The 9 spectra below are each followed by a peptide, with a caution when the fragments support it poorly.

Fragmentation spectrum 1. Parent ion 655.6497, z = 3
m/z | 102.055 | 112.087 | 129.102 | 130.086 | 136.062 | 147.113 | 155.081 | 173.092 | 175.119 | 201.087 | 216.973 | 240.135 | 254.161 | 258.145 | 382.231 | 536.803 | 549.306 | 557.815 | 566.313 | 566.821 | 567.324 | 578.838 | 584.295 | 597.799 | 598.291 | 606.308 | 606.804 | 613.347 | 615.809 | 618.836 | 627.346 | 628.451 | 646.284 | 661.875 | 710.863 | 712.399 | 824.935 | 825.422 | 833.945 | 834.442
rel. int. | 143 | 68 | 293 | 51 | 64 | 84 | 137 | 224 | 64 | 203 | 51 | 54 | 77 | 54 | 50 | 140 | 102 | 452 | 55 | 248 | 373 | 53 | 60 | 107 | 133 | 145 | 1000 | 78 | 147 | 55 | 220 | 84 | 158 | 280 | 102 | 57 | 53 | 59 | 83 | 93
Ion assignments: no ion series assigned
Peptide call: unassigned
Precursor neutral mass: 1963.927 Da

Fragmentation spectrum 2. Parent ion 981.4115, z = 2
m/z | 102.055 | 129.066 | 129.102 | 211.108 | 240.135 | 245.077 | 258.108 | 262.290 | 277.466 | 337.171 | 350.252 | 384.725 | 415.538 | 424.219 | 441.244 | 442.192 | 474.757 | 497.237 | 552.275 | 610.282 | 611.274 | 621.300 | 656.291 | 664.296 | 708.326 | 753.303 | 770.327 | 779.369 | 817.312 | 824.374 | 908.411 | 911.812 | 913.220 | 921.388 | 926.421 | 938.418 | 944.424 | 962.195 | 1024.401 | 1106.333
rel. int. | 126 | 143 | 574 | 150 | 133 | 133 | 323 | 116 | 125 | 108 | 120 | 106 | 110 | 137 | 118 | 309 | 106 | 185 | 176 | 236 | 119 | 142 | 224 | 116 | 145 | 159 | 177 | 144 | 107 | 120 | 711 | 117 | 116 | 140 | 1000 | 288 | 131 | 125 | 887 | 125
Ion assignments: no ion series assigned
Peptide call: not identified
Precursor neutral mass: 1960.808 Da

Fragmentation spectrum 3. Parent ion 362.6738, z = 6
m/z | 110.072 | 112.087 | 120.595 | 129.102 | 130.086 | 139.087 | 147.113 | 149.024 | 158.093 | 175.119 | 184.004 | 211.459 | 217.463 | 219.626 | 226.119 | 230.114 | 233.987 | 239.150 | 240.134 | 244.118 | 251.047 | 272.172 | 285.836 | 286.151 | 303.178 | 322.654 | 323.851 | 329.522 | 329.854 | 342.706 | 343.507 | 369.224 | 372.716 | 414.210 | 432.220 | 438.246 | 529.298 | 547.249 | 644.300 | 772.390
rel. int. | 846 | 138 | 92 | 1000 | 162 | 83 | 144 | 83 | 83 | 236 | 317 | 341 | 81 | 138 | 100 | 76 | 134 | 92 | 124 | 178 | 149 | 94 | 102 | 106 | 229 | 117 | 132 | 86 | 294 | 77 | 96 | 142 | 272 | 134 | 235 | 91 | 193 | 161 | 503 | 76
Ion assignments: no ion series assigned
Peptide call: unidentified
Precursor neutral mass: 2169.999 Da

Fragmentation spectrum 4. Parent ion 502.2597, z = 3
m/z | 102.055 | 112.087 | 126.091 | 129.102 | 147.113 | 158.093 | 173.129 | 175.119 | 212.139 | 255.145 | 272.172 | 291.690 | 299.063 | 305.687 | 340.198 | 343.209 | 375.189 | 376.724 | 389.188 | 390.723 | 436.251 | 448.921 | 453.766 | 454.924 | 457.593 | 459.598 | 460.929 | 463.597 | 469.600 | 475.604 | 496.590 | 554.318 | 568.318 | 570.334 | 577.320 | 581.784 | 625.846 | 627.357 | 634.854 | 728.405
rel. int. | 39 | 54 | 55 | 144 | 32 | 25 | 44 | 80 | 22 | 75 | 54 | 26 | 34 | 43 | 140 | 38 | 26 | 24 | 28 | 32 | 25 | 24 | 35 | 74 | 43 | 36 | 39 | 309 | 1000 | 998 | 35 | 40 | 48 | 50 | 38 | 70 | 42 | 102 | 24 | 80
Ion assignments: no ion series assigned
Peptide call: no reliable match
Precursor neutral mass: 1503.757 Da

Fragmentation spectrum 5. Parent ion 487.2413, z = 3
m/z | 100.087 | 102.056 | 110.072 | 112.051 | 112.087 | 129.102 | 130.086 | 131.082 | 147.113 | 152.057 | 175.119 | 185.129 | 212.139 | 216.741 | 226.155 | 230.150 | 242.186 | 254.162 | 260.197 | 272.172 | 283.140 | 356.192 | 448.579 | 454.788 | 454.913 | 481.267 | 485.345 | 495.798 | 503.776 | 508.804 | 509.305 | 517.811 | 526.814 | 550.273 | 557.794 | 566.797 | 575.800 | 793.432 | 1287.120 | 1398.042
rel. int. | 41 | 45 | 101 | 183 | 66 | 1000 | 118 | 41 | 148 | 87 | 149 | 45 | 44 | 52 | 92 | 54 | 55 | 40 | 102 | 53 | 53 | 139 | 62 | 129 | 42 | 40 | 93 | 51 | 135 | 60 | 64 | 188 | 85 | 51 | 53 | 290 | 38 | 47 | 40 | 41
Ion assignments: no ion series assigned
Peptide call: unknown
Precursor neutral mass: 1458.702 Da

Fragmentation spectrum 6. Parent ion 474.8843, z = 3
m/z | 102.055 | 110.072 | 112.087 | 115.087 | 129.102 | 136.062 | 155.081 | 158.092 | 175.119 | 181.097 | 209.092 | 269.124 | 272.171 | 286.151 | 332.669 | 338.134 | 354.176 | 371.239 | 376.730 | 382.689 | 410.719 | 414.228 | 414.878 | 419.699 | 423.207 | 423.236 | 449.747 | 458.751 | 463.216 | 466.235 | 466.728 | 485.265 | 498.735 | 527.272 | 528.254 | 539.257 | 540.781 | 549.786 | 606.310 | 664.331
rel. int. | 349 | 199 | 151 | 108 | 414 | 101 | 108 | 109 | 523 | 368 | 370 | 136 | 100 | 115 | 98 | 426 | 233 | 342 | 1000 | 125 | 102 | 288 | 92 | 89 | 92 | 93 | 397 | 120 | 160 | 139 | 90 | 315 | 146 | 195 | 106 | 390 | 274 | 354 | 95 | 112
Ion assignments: {"175.119": "y(1)", "338.134": "b(3)-H2O", "449.747": "y(9)-H3PO4^2", "209.092": "b(2)-H2O", "549.786": "y(11)-H3PO4^2", "102.055": "a(1)", "371.239": "y(3)", "485.265": "y(10)-H3PO4^2", "414.228": "y(8)-H3PO4^2", "463.216": "y(8)^2", "112.087": "imm R-NH3", "498.735": "y(9)^2", "158.092": "y(1)-NH3", "419.699": "y(7)^2"}
Peptide call: EPEAASSRGS(ph)PVR
Assignment confidence: moderate
Other possibilities: EPEAASS(ph)RGSPVR (very weak); EPEAAS(ph)SRGSPVR (very weak)
Precursor neutral mass: 1421.631 Da

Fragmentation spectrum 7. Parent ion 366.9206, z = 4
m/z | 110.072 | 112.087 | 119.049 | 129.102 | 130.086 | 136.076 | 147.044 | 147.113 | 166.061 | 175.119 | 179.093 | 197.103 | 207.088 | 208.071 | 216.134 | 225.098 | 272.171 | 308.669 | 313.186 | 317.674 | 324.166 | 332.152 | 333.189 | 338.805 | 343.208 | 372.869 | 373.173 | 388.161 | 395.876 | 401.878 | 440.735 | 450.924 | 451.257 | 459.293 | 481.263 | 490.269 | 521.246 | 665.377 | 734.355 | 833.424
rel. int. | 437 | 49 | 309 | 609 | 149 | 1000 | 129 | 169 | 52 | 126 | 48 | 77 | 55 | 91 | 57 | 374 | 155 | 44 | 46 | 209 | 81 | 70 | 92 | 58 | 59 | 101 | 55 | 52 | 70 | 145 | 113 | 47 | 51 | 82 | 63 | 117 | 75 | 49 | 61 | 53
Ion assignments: no ion series assigned
Peptide call: unknown
Precursor neutral mass: 1463.653 Da

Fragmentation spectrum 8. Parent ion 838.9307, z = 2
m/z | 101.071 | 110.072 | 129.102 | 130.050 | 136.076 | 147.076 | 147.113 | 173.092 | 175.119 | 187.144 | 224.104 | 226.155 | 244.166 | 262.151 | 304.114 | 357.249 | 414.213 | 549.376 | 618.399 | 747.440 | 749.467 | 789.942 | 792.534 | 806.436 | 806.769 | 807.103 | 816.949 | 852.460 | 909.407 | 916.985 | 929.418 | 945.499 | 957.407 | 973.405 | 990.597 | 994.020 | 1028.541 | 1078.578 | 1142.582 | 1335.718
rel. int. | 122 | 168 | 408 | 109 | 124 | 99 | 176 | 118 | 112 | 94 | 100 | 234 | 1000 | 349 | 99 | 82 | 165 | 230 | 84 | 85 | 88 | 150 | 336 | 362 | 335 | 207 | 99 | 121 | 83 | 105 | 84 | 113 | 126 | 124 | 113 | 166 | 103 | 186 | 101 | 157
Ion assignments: no ion series assigned
Peptide call: not identified
Precursor neutral mass: 1675.847 Da

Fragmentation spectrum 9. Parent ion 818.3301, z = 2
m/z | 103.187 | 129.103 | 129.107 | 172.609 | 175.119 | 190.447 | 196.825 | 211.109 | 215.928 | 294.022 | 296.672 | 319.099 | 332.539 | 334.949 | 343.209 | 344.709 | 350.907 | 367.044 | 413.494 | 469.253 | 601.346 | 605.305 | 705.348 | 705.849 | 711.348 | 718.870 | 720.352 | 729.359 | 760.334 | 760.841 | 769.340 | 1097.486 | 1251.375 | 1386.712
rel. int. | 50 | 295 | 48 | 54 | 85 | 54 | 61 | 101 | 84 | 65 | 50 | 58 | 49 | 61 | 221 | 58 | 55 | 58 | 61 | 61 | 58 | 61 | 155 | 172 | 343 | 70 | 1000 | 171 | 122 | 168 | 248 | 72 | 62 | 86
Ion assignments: no ion series assigned
Peptide call: none found
Precursor neutral mass: 1634.646 Da

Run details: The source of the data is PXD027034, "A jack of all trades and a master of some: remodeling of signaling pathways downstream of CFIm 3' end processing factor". The sample was sourced from Homo sapiens. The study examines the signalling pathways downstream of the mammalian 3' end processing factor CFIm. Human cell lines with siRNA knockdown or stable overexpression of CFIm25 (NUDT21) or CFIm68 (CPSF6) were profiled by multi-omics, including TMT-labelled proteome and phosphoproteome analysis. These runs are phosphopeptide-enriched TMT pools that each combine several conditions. The mass spectrometer used for acquisition was Q Exactive HF.